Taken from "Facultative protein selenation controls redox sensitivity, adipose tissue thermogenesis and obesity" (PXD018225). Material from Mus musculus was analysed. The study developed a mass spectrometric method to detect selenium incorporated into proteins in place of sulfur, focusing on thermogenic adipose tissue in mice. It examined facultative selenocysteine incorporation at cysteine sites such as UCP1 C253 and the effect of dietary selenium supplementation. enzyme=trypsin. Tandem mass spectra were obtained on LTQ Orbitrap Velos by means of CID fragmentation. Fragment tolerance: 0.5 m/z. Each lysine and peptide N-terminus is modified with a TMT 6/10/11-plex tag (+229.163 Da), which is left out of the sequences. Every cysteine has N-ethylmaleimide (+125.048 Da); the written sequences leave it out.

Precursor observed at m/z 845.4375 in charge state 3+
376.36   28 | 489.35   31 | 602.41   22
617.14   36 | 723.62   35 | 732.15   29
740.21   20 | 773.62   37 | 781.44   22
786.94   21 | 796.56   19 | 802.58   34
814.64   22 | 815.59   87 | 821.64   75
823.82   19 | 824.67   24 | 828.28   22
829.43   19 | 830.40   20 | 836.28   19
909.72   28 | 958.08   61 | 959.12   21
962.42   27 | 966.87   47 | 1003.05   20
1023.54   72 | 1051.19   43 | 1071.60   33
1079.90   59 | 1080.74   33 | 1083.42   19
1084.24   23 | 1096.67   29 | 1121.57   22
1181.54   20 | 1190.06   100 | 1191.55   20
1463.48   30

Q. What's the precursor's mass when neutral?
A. Subtract 1.00728 from the m/z and multiply the result by 3: 2533.291 Da.

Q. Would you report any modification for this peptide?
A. Modifications to report: none.

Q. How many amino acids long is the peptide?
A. Number of residues: 15.

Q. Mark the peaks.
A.
- 376.36: y(1)
- 489.35: y(2)
- 602.41: y(3)
- 617.14: b(7)²⁺
- 786.94: y(10)²⁺
- 828.28: b(10)²⁺
- 909.72: b(11)²⁺
- 958.08: b(12)-H2O²⁺ or y(12)²⁺
- 962.42: b(5)
- 966.87: b(12)²⁺
- 1079.90: b(14)²⁺
- 1096.67: y(14)²⁺

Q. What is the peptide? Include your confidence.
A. LFECDRDQMYYNLLK
Reliability: 99%

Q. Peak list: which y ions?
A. y1, y2, y3, y10 and y14.

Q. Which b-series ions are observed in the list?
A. b5, b7, b10, b11, b12 and b14.

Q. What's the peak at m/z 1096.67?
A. The peak at m/z 1096.67 is y(14)²⁺: the last 14 residues (FECDRDQMYYNLLK), charge 2+.

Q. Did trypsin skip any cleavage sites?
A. 1 skipped, after R6.